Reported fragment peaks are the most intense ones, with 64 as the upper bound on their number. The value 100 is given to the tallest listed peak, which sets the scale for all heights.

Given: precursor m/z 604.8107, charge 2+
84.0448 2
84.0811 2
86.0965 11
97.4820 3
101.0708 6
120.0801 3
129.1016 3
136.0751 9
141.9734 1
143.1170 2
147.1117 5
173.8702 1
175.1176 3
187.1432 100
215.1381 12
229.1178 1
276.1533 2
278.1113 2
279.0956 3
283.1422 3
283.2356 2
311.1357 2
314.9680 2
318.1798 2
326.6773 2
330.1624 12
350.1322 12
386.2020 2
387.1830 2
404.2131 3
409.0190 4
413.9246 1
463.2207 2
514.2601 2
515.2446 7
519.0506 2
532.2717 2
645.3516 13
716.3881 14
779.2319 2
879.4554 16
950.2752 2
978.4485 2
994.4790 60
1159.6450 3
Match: TIDYALQQEK
Chance of being right: 99%
Modifications: none
Calculated mass: 1207.6085 Da
Precursor error: -1.3 ppm
Share of listed intensity explained: 87%
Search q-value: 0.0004
Fragment matches:
- 147.1117: y1
- 276.1533: y2
- 404.2131: y3
- 532.2717: y4
- 645.3516: y5
- 716.3881: y6
- 879.4554: y7
- 994.4790: y8
- 215.1381: b2
- 330.1624: b3
- 129.1016: y1-H2O
- 386.2020: y3-H2O
- 387.1830: y3-NH3
- 514.2601: y4-H2O
- 515.2446: y4-NH3
- 187.1432: a2
- 229.1178: internal ID
- 279.0956: internal DY
- 350.1322: internal DYA
- 84.0448: E-H2O immonium
- 84.0811: K-NH3 immonium
- 86.0965: L/I immonium
- 101.0708: Q immonium
- 136.0751: Y immonium

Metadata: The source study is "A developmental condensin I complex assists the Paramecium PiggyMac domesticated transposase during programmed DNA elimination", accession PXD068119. Derived from Paramecium tetraurelia. For digestion, trypsin was used. The measurements were made on timsTOF Pro 2.